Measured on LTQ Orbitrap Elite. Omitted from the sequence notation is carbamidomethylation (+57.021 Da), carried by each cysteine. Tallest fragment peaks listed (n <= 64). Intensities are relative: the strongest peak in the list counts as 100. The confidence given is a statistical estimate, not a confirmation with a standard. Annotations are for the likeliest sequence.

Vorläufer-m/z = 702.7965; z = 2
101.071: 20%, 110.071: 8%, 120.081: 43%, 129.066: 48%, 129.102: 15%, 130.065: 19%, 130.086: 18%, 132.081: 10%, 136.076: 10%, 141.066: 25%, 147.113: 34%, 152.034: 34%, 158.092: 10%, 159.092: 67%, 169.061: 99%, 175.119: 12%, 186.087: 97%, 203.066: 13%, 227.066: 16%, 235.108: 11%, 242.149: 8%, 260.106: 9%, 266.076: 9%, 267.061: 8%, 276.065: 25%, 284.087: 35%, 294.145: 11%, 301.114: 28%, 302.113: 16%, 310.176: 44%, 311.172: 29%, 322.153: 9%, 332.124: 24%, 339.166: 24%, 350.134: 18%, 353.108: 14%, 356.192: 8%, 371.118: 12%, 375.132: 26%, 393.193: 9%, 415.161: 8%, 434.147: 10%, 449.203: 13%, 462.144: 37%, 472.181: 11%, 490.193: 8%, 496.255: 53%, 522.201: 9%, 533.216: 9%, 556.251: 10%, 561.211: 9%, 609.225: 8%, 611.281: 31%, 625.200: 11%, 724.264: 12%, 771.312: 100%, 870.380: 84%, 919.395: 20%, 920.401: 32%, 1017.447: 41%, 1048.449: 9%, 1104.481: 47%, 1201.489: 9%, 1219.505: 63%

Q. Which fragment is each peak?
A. 771.312 (y5), 169.061 (b2-NH3), 186.087 (b2), 870.380 (y6), 159.092 (Imm-W), 1219.505 (y9), 496.255 (y3), 1104.481 (y8), 310.176 (y2), 120.081 (Imm-F), 1017.447 (y7), 462.144 (int CDW), 284.087 (b3-NH3), 147.113 (y1), 611.281 (y4), 301.114 (b3), 375.132 (int VCD), 276.065 (int CD), 332.124 (int DSF-H2O), 101.071 (Imm-Q), 130.086 (y1-NH3), 350.134 (int DSF), 302.113 (int DW), 129.102 (y1-H2O), 449.203 (int DSFV), 203.066 (int DS), 371.118 (b4-NH3), 235.108 (int SF), 625.200 (int CDWY), 158.092 (a2), 136.076 (Imm-Y), 561.211 (int VCDW), 1201.489 (y9-H2O), 522.201 (int FVCD), 260.106 (int VC)

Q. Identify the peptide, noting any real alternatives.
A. GQDSFVCDWYK
Match probability: 0.99

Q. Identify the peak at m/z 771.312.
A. Peak m/z 771.312 -> y5: the last 5 residues (CDWYK), charge 1+.